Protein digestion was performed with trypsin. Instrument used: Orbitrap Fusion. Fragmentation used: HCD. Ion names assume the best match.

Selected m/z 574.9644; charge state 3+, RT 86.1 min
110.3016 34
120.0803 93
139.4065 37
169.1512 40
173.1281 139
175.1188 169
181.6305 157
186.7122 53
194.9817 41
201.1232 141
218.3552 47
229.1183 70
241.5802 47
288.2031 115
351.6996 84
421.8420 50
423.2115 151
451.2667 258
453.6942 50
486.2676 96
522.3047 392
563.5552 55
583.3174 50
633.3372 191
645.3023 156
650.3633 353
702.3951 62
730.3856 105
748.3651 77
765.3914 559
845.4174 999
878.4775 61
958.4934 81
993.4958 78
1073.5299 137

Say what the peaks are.
175.12 → y1
288.20 → y2
451.27 → y3
522.30 → y4
650.36 → y5
765.39 → y6
878.48 → y7
993.50 → y8
201.12 → b2
486.27 → b4
583.32 → b5
730.39 → b6
845.42 → b7
423.21 → b7^2
958.49 → b8
1073.53 → b9
633.34 → y5-NH3
748.37 → y6-NH3
173.13 → a2
702.40 → a6
229.12 → DI internal
120.08 → Imm-F

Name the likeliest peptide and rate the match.
SLREPFDIDQAYLR
Match confidence: 99%
Other possibilities: none in contention

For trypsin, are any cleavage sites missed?
After R3; 1 in total.

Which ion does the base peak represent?
What appears at m/z 845.4174 is b7, namely the first 7 residues (SLREPFD), charge 1+.

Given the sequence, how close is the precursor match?
The expected m/z is 574.9652, making the error -1.3 ppm.

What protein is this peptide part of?
DExH-box ATP-dependent RNA helicase DExH14 (BRR2C, Q9FNQ1), residues 82 to 95 (not unique: other genes encoding it, 3).